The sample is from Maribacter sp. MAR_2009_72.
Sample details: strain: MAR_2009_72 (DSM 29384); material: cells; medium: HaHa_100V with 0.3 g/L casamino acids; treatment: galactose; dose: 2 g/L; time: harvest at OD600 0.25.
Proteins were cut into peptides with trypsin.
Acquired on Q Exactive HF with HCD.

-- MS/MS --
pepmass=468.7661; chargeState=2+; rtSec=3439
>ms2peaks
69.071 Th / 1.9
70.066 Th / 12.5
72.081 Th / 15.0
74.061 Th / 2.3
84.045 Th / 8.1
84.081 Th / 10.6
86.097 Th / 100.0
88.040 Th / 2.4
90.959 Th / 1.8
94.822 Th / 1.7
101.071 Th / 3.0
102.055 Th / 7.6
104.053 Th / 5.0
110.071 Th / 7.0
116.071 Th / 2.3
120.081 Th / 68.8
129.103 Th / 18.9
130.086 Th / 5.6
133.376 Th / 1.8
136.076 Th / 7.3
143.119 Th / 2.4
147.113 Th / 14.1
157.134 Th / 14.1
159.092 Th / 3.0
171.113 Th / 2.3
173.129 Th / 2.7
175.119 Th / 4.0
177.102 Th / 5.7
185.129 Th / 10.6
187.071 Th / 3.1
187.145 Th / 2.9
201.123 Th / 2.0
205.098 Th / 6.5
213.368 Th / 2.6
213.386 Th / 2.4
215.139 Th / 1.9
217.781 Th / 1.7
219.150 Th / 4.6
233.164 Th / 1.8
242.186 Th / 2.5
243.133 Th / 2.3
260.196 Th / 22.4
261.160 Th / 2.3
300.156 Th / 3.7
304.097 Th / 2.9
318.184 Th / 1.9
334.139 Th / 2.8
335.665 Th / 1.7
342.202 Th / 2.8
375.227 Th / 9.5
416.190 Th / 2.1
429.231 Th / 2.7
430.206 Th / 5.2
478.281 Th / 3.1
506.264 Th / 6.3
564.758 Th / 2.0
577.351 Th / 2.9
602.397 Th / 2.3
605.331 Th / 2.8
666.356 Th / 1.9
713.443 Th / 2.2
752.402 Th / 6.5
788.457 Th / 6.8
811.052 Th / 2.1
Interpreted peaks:
- immonium V, 72.081
- immonium K-NH3, 84.081
- immonium L/I, 86.097
- immonium D, 88.040
- immonium M, 104.053
- immonium F, 120.081
- y1-H2O, 129.103
- y1-NH3, 130.086
- y1, 147.113
- a2, 157.134
- b2, 185.129
- y2-H2O, 242.186
- y2, 260.196
- internal AFV, 318.184
- y3, 375.227
- y4, 506.264
- y5, 605.331
- y6, 752.402
Candidate sequences:
1. LAFVMDLK (prob. 0.99)
PTMs: none
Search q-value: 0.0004
Precursor neutral mass: 935.518 Da
Order not shown by the fragments: L1-A2